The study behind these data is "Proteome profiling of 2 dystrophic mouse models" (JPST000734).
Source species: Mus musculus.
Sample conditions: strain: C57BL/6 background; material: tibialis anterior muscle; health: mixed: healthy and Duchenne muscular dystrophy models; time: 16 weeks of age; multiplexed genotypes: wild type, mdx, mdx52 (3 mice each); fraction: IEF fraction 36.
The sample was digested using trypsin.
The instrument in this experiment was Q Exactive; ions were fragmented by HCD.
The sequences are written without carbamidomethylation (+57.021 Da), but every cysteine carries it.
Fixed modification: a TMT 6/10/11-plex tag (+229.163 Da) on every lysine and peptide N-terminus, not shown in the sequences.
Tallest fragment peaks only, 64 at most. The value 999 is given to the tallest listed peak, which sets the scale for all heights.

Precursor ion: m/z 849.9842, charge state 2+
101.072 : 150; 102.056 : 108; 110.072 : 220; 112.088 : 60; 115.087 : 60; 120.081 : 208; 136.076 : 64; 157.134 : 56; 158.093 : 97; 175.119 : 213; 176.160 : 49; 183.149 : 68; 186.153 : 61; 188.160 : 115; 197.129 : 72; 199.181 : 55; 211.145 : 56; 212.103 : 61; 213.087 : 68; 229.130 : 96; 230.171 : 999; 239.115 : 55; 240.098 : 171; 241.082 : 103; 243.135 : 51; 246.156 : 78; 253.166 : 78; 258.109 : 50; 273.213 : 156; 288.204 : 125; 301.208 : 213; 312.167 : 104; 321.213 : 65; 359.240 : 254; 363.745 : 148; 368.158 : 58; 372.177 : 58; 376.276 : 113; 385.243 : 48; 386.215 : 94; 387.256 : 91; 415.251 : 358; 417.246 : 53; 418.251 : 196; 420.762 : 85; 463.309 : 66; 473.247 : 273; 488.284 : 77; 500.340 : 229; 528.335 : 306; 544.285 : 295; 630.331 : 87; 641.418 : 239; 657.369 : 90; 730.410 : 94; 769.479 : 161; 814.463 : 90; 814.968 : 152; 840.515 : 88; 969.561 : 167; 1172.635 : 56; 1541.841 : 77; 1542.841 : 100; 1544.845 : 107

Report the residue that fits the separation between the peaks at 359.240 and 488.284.
Spacing 129.044 -> glutamate (E), residue mass 129.043.

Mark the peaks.
246.156: y2
359.240: y3
488.284: y4
730.410: y6
301.208: b1
415.251: b2
528.335: b3
641.418: b4
769.479: b5
840.515: b6
969.561: b7
229.130: y2-NH3
273.213: a1
387.256: a2
500.340: a3
372.177: int(EIE)
101.072: imm. Q
102.056: imm. E
112.088: imm. R-NH3
230.171: whole tag

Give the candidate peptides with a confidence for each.
ANLLQAEIEELRA
ID confidence: 0.99